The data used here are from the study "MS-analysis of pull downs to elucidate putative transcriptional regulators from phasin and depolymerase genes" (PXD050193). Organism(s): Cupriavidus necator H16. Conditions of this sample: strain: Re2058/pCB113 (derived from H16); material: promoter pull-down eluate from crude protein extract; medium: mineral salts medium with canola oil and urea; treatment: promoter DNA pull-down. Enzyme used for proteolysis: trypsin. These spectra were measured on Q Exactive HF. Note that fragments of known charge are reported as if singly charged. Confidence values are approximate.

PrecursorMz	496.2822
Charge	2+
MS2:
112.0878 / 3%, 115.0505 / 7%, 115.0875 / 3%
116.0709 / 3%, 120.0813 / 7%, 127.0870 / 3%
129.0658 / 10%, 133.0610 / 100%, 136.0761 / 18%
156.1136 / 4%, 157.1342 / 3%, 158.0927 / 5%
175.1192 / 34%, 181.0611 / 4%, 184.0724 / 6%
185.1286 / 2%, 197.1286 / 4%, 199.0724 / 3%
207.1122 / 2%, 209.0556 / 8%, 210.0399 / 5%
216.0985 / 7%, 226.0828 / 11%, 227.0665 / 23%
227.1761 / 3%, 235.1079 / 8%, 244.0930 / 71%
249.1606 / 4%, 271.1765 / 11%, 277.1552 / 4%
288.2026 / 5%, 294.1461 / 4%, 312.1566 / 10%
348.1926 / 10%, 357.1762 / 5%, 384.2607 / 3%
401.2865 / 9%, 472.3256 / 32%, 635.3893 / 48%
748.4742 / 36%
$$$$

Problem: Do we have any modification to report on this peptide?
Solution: None to report.

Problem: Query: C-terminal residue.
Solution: Arginine, written R.

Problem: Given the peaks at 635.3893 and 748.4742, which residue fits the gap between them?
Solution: Peak-to-peak difference 113.0849; matches leucine or isoleucine (L/I), residue mass 113.0841.

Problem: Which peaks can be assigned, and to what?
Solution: 175.1192: y1 +R; 288.2026: y2 +L; 401.2865: y3 +I; 472.3256: y4 +A; 635.3893: y5 +Y; 748.4742: y6 +L; 244.0930: b2 +DQ; 357.1762: b3 +L; 158.0927: y1-NH3; 271.1765: y2-NH3; 384.2607: y3-NH3; 226.0828: b2-H2O; 227.0665: b2-NH3; 216.0985: a2; 157.1342: internal-AI-CO; 185.1286: internal-AI; 207.1122: internal-YA-CO; 227.1761: internal-IL; 235.1079: internal-YA; 249.1606: internal-LY-CO; 277.1552: internal-LY; 348.1926: internal-LYA; 112.0878: immonium R-NH3; 136.0761: immonium Y

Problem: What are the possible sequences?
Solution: DQLYAILR
Estimated confidence: 0.99
Could also be: none in contention

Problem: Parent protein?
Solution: DUF465 domain-containing protein (H16_A1213, Q0KCB7), residues 60 to 67.

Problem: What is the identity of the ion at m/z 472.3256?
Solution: Identity of m/z 472.3256: y4 - the last 4 residues (AILR), charge 1+.

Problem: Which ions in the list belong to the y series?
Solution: y1, y2, y3, y4, y5 and y6.